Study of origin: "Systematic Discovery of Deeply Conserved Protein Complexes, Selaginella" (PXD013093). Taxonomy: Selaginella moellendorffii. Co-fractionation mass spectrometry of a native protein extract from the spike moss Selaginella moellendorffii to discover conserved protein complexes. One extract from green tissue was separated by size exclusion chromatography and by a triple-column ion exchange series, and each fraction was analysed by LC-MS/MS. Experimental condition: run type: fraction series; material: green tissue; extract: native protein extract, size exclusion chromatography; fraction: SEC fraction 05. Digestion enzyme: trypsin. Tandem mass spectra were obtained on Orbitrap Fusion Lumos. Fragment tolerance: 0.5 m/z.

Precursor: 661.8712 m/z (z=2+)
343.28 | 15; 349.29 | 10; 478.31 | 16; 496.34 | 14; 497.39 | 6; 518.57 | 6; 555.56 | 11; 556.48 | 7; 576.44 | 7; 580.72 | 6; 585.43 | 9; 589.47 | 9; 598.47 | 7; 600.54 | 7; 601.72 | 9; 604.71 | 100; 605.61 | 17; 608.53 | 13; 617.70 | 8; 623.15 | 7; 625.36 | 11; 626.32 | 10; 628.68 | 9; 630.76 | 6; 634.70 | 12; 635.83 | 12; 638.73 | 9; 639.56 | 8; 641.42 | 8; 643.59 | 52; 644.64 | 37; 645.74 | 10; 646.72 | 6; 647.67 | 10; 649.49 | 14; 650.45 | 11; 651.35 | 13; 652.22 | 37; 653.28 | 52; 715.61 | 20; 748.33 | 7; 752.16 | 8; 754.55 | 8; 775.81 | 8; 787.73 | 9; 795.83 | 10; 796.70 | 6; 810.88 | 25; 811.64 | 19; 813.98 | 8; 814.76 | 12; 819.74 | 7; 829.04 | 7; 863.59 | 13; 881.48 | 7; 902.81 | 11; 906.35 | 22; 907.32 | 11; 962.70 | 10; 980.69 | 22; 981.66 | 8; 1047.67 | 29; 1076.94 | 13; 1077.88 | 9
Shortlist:
1) FVDFVSSVVPVK	secure
Formula: C64H99N13O17; Precursor mass error: -0.3 ppm; Bond coverage: 6 of 11; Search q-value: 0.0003; Order not fixed by the main ion series: F1-V2, D3-F4, S7-V8, P10-K12
Marked peaks: y3 at 343.28, b5 at 608.53, y6 at 628.68, precursor-H2O^2 at 653.28, y7 at 715.61, a7 at 754.55, y8 at 814.76, b8-H2O at 863.59, b8 at 881.48, b9-H2O at 962.70, b9 at 980.69, b9 M+1 at 981.66, y10 at 1076.94